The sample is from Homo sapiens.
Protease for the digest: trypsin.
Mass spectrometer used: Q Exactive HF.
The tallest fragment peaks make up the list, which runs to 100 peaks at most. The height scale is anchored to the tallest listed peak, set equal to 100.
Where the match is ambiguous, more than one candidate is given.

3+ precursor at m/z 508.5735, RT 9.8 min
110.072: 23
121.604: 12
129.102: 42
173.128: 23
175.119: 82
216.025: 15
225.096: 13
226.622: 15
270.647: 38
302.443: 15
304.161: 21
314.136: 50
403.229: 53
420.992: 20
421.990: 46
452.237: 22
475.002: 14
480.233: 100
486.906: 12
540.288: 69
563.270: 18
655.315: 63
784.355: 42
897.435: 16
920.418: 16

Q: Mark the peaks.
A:
175.119 y1
304.161 y2
403.229 y3
540.288 y4
270.647 y4 2+
655.315 y5
784.355 y6
897.435 y7
480.233 b4
314.136 b5 2+
563.270 b5-CH4SO
920.418 b8-CH4SO
452.237 a4
110.072 Imm-H

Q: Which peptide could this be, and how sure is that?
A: ERGHM[+15.9949]LEN[+0.9840]HVER
Chance of being right: 99%

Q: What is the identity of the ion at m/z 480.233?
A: m/z 480.233 = b4; the first 4 residues (ERGH), charge 1+.